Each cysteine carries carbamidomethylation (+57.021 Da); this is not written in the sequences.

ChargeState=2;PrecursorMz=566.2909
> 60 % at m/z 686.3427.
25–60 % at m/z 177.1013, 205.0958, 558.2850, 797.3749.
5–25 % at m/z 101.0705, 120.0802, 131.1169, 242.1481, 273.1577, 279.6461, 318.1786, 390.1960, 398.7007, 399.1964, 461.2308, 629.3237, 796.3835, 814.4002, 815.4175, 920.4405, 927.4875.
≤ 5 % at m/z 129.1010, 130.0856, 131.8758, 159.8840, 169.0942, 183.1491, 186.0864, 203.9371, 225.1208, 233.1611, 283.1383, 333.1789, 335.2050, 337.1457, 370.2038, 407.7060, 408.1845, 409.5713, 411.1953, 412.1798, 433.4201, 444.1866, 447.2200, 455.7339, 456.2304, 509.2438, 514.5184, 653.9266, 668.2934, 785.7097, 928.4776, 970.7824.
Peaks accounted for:
| m/z | ion |
|---|---|
| 333.1789 | y3 |
| 390.1960 | y4 |
| 461.2308 | y5 |
| 558.2850 | y6 |
| 279.6461 | y6++ |
| 629.3237 | y7 |
| 686.3427 | y8 |
| 814.4002 | y9 |
| 407.7060 | y9++ |
| 927.4875 | y10 |
| 205.0958 | b2 |
| 318.1786 | b3 |
| 129.1010 | y1-H2O |
| 130.0856 | y1-NH3 |
| 796.3835 | y9-H2O |
| 797.3749 | y9-NH3 |
| 398.7007 | y9-H2O++ |
| 455.7339 | y10-NH3++ |
| 177.1013 | a2 |
| 169.0942 | int(AP) |
| 186.0864 | int(QG) |
| 242.1481 | int(LQ) |
| 283.1383 | int(PAGG) |
| 370.2038 | int(LQGA) |
| 412.1798 | int(PAGGE) |
| 101.0705 | immonium Q |
| 120.0802 | immonium F |
Best candidate: GFLQGAPAGGEK
Est. probability: 0.99
Calculated mass: 1130.5720 Da
Explained intensity: 85%
Source protein: Zinc finger transcription factor Trps1 (TRPS1, Q9UHF7)
Position in protein: 851-862
Species: Homo sapiens
Residues whose order the peaks leave open: G1-F2, G10-K12

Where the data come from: This one is from Homo sapiens. Sample conditions: extract: whole proteome; method: triplex SILAC (light/medium/heavy), basic reversed-phase fractionation, Q Exactive; silac mix: light lenalidomide 1 uM, medium lenalidomide 10 uM, heavy DMSO; fraction: 22. The peptides result from digestion with trypsin. For these spectra the fragmentation method was HCD.